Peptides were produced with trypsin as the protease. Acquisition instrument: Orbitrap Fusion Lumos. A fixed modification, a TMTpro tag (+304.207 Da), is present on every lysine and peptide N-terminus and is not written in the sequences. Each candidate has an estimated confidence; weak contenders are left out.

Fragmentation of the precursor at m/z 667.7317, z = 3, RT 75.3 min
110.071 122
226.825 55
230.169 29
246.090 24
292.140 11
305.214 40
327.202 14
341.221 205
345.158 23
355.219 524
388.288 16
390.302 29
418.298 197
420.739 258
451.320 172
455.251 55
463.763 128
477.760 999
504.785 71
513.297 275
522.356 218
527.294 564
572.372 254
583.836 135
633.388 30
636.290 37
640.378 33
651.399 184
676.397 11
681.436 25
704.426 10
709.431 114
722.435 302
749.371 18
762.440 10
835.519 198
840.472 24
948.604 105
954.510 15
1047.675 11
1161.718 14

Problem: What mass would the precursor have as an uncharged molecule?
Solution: 2000.173 Da, found by subtracting 1.00728 from the m/z and multiplying the difference by 3.

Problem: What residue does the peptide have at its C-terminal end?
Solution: Lysine, symbol K.

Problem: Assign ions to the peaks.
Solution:
m/z 451.320: y1 +K
m/z 522.356: y2 +A
m/z 651.399: y3 +E
m/z 722.435: y4 +A
m/z 835.519: y5 +L
m/z 948.604: y6 +L
m/z 1047.675: y7 +V
m/z 1161.718: y8 +N
m/z 418.298: b1 +L
m/z 572.372: b3 +PG
m/z 709.431: b4 +H
m/z 355.219: b4 2+
m/z 840.472: b5 +M
m/z 420.739: b5 2+
m/z 954.510: b6 +N
m/z 477.760: b6 2+
m/z 527.294: b7 2+ +V
m/z 583.836: b8 2+ +L
m/z 640.378: b9 2+ +L
m/z 633.388: y3-H2O
m/z 704.426: y4-H2O
m/z 390.302: a1
m/z 681.436: a4
m/z 246.090: internal MN
m/z 292.140: internal PGH
m/z 327.202: internal NVL
m/z 345.158: internal MNV
m/z 636.290: internal PGHMNV
m/z 110.071: imm H
m/z 305.214: intact tag

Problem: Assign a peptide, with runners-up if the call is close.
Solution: LPGHMNVLLAEAK (0.99)

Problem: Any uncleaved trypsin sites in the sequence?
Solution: No.

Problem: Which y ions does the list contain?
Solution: y1, y2, y3, y4, y5, y6, y7 and y8.

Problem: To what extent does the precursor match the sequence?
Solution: Referenced to the computed m/z of 667.7319, the error is -0.3 ppm.

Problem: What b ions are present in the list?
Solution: b1, b3, b4, b5, b6, b7, b8 and b9.